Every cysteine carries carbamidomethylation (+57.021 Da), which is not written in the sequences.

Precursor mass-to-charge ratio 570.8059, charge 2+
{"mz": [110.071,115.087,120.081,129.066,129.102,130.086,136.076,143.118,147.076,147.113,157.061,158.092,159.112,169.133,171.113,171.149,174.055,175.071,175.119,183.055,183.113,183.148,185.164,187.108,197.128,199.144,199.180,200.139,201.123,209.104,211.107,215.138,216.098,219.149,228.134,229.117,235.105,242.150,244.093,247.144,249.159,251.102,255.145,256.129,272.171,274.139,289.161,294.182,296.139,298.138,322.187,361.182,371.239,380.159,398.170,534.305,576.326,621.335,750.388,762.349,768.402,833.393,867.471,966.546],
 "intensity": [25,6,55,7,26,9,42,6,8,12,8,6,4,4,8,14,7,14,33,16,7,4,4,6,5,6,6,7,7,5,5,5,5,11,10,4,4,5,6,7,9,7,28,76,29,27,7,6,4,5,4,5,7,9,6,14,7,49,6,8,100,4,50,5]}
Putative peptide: SSVVFSYVPR (confidence 99%)
Chemical formula: C53H81N13O15; Theoretical neutral mass: 1139.5975 Da; Intensity explained: 71%; Bonds covered: 8 of 9
Fragment ions: 120.081 (Imm-F), 136.076 (Imm-Y), 147.076 (a2), 157.061 (b2-H2O), 158.092 (y1-NH3), 159.112 (int(SV-CO)), 169.133 (int(VP-CO)), 171.149 (int(VV-CO)), 175.071 (b2), 175.119 (y1), 187.108 (int(SV)), 197.128 (int(VP)), 199.144 (int(VV)), 219.149 (int(VF-CO)), 247.144 (int(VF)), 251.102 (int(SY)), 255.145 (y2-NH3), 256.129 (b3-H2O), 272.171 (y2), 274.139 (b3), 371.239 (y3), 380.159 (int(FSY-H2O)), 398.170 (int(FSY)), 534.305 (y4), 621.335 (y5), 750.388 (y6-H2O), 768.402 (y6), 867.471 (y7), 966.546 (y8)

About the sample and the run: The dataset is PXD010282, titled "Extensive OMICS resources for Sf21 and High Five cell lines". Organisms in this study: Spodoptera frugiperda and Trichoplusia ni. The sample: strain: Sf21; material: cells; extract: tryptic peptides, high pH reversed-phase prefractionated; method: MaxQuant Andromeda peak list, HCD FTMS. The protease here was trypsin. Peaks come from MaxQuant's processed lists, in which most multiply charged fragments are given as 1+.